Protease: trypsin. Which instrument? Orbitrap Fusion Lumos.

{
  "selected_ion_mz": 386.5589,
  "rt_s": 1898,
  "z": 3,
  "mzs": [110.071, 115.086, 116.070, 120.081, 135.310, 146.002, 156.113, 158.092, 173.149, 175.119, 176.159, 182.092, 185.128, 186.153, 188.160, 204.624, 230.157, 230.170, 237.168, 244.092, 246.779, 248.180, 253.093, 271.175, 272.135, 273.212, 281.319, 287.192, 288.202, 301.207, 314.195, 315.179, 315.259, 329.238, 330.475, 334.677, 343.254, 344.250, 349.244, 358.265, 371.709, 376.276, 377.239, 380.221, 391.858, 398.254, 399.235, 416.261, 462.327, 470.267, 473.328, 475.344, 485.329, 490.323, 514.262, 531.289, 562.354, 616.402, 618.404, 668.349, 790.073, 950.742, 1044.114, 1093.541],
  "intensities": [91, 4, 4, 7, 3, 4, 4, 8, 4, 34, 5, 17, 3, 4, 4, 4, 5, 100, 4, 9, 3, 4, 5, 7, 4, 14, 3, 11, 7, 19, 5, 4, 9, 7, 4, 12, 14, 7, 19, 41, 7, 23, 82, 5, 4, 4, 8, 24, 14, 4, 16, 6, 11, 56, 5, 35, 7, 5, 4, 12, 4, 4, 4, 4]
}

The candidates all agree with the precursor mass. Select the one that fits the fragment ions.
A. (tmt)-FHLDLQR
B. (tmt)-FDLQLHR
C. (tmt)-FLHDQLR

C, i.e. (tmt)-FLHDQLR.

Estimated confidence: 99%
Annotated peaks: {"110.071": "imm. H", "120.081": "imm. F", "158.092": "y1-NH3+", "175.119": "y1+", "230.170": "cleaved tag", "244.092": "internal-DQ", "253.093": "internal-HD", "271.175": "y2-NH3+", "288.202": "y2+", "314.195": "b3++", "334.677": "y5++", "349.244": "a1+", "371.709": "b4++", "377.239": "b1+", "398.254": "y3-H2O+", "399.235": "y3-NH3+", "416.261": "y3+", "462.327": "a2+", "490.323": "b2+", "514.262": "y4-NH3+", "531.289": "y4+", "668.349": "y5+"}